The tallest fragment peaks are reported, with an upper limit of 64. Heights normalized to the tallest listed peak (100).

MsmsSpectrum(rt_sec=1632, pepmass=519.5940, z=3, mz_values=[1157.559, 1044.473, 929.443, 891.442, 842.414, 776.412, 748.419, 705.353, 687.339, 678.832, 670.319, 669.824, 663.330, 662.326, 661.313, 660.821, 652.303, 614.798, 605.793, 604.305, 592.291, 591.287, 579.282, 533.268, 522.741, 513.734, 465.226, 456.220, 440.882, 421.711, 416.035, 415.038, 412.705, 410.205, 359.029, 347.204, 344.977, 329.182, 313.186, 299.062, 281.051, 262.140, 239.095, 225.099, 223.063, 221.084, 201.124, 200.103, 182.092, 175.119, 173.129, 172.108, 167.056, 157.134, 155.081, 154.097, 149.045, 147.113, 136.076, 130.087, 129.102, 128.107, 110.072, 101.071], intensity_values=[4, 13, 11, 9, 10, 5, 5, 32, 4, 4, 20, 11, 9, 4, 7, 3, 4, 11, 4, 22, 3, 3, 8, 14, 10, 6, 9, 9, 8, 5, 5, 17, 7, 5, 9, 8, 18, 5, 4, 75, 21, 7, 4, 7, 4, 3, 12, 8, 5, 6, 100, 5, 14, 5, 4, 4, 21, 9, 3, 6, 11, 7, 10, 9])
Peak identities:
y1	175.119
y3	347.204
y5	533.268
y6	604.305
y7	705.353
y8	842.414
y8^2	421.711
y9	929.443
y9^2	465.226
y10	1044.473
y10^2	522.741
y11	1157.559
y11^2	579.282
y12^2	614.798
y12^3	410.205
y13^2	678.832
b2	201.124
b3	329.182
b12^2	605.793
y7-H2O	687.339
y8-H2O^2	412.705
y9-H2O^2	456.220
y10-H2O^2	513.734
y13-H2O^2	669.824
y13-NH3^2	670.319
a2	173.129
int QA-CO	172.108
int QA	200.103
int SH	225.099
int IQA	313.186
immonium Q	101.071
immonium H	110.072
Best hit: SIQAIDSHTAGEATR
Match confidence: 99%
Calculated monoisotopic mass: 1555.7590 Da
Bond coverage: 11 of 14
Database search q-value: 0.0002
Order not fixed by the main ion series: S1-I2, G11-E12, A13-T14

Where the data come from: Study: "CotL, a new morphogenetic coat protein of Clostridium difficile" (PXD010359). The analysed material came from Clostridioides difficile 630. Sample details: strain: 630; material: spores; extract: total spore proteins, urea 8 M. Protease for the digest: trypsin. The measurements used Q Exactive HF as the mass spectrometer and HCD for fragmentation.